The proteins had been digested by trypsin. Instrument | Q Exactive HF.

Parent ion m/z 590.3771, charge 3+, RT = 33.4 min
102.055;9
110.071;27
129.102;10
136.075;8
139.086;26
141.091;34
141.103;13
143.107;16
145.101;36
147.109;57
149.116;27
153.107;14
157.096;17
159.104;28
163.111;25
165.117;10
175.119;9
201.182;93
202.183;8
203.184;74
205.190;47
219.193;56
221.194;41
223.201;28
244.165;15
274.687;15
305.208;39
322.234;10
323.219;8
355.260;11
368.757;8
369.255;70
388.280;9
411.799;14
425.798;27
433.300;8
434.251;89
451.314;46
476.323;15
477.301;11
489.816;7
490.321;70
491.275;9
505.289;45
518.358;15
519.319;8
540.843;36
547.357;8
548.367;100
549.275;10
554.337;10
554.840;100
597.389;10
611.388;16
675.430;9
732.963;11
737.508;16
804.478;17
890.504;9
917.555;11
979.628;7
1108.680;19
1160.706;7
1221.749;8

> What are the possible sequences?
{"[iTRAQ8plex]-K[iTRAQ8plex]LEEIPK[iTRAQ8plex]": "98%"}

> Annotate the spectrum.
* 102.055 = Imm-E
* 274.687 = y2++
* 305.208 = tag ion
* 369.255 = b1++
* 425.798 = b2++
* 451.314 = y1
* 490.321 = b3++
* 548.367 = y2
* 554.840 = b4++
* 611.388 = b5++
* 737.508 = b1
* 979.628 = b3
* 1108.680 = b4
* 1221.749 = b5

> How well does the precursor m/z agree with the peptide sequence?
Error in ppm: -7.4 (calculated m/z 590.3815).

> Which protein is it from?
26S proteasome non-ATPase regulatory subunit 12 (PSMD12, A0A452G300), residues 295 to 301; it is shared, with other genes numbering 1.

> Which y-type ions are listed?
y1 and y2.